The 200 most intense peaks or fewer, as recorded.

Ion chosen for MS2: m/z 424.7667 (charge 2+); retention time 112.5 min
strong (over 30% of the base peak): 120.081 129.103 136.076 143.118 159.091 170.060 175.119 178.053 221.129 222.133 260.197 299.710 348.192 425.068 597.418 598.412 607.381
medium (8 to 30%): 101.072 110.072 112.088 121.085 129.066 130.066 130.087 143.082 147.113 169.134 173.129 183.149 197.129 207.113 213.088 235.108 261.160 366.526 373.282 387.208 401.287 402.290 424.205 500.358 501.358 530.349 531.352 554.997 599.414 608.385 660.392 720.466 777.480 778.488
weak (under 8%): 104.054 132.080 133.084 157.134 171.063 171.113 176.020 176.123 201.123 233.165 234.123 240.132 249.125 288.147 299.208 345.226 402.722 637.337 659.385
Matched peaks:
101.072,a2
120.081,imm(F)
121.085,imm(F) 13C
129.066,b2
129.103,y1-H2O
130.087,y1-NH3
147.113,y1
260.197,y2
348.192,internal-ISF
373.282,y3
607.381,y5
608.385,y5 13C
720.466,y6
777.480,y7
778.488,y7 13C
Proposed sequence: AGISFIIK
ID confidence: high
Mods: none; Bond coverage: 6 of 7; Residues whose order the peaks leave open: S4-F5

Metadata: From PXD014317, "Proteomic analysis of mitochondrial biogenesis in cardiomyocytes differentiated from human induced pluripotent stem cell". Organisms in this study: Homo sapiens and Mus musculus. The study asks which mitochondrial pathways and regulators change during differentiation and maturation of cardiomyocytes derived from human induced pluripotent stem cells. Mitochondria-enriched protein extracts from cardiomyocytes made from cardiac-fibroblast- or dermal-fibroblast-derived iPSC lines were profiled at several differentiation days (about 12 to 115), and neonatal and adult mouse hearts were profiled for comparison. Sample details: material: iPSC-derived cardiomyocytes; time: day 39 of differentiation; extract: mitochondria-enriched protein extract. The digestion used trypsin. The mass spectrometer used for acquisition was Q Exactive.